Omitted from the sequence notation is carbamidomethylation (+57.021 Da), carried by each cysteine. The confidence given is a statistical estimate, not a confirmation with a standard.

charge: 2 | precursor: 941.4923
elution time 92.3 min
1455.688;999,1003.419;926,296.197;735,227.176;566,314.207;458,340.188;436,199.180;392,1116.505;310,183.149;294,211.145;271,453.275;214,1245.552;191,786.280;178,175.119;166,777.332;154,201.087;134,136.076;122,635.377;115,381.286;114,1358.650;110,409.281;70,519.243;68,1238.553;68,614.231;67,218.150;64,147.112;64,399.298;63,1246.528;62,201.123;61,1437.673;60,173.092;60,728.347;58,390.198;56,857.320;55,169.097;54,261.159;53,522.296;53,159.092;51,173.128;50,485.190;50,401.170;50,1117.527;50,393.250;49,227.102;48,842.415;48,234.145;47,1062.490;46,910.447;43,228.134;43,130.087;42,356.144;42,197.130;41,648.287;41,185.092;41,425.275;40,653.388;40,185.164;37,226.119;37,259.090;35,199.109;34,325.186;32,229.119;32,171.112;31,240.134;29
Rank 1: LLSLPLELPEEEEGDAK
Estimated confidence: confident
Mods: none
Formula: C83H136N18O31
Calculated monoisotopic mass: 1880.9619 Da
Error: +4.3 ppm
Share of listed intensity explained: 76%
Backbone bonds with an ion: 13 of 16
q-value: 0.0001
Species: Phaeocystis antarctica
Fragment annotation:
  130.087 y1-NH3
  147.112 y1
  183.149 LP-CO internal
  199.109 PE-CO internal
  199.180 a2
  201.123 y2-NH3
  211.145 LP internal
  218.150 y2
  227.102 PE internal
  227.176 b2
  296.197 b3-H2O
  314.207 b3
  340.188 PLE internal
  356.144 PEE internal
  390.198 y4
  409.281 b4-H2O
  453.275 LPLE internal
  485.190 PEEE internal
  519.243 y5
  614.231 PEEEE internal
  648.287 y6
  728.347 y13++
  777.332 y7
  1003.419 y9
  1116.505 y10
  1245.552 y11
  1358.650 y12
  1437.673 y13-H2O
  1455.688 y13

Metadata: The biological source of the sample is Phaeocystis antarctica. Cleaved with trypsin. Source instrument: Q Exactive.